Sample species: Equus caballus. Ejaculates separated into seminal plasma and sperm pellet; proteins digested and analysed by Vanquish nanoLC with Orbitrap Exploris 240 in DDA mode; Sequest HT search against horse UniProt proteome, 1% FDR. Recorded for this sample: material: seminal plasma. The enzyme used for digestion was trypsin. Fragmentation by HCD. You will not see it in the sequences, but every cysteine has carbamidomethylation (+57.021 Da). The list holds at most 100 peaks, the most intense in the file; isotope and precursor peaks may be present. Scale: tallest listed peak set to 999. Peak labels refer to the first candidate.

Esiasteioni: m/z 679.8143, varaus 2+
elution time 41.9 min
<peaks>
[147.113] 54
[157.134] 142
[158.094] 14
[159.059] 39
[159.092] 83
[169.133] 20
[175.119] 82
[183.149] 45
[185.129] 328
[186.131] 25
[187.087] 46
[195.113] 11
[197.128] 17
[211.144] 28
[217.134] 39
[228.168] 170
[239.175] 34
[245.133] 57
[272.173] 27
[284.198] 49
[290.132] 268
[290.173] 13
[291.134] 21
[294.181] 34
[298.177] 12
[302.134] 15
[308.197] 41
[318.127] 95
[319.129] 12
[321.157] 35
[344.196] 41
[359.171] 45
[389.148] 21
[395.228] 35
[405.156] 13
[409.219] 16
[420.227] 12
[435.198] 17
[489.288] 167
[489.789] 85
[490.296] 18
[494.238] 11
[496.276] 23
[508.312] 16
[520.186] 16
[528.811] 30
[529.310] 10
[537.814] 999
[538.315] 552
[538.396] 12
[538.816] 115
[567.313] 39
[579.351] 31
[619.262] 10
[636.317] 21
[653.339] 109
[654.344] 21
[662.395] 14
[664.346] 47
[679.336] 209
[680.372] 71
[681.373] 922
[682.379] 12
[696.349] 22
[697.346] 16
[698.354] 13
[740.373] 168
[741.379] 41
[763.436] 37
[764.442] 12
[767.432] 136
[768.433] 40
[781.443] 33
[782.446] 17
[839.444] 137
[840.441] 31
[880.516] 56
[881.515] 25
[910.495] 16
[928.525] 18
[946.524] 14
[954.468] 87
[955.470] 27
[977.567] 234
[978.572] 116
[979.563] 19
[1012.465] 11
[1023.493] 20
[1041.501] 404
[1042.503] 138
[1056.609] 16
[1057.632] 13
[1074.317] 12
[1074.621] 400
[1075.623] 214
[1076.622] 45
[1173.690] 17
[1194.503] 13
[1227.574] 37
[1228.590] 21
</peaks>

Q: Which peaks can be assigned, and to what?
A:
| m/z | ion |
|---|---|
| 158.094 | y1-NH3 |
| 159.092 | Imm-W |
| 175.119 | y1 |
| 290.132 | a2 |
| 291.134 | a2 iso1 |
| 302.134 | internal-SDV |
| 318.127 | b2 |
| 319.129 | b2 iso1 |
| 389.148 | internal-WSD |
| 405.156 | b3 |
| 409.219 | y3 |
| 420.227 | y7^2+ |
| 520.186 | b4 |
| 619.262 | b5 |
| 636.317 | y5-NH3 |
| 653.339 | y5 |
| 654.344 | y5 iso1 |
| 740.373 | y6 |
| 741.379 | y6 iso1 |
| 839.444 | y7 |
| 840.441 | y7 iso1 |
| 954.468 | y8 |
| 955.470 | y8 iso1 |
| 1023.493 | y9-H2O |
| 1041.501 | y9 |
| 1042.503 | y9 iso1 |
| 1227.574 | y10 |

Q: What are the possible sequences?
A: MWSDVSPFSFR, high
Looks chimeric with: ALVPPISLATTFK, charge 2, m/z 679.41; its peaks: y1 147.113, b2 185.129, b3 284.198, y2 294.181, y3 395.228, y4 496.276, y5 567.313, y7 767.432, y8 880.516, y9 977.567, y10 1074.621, y11 1173.690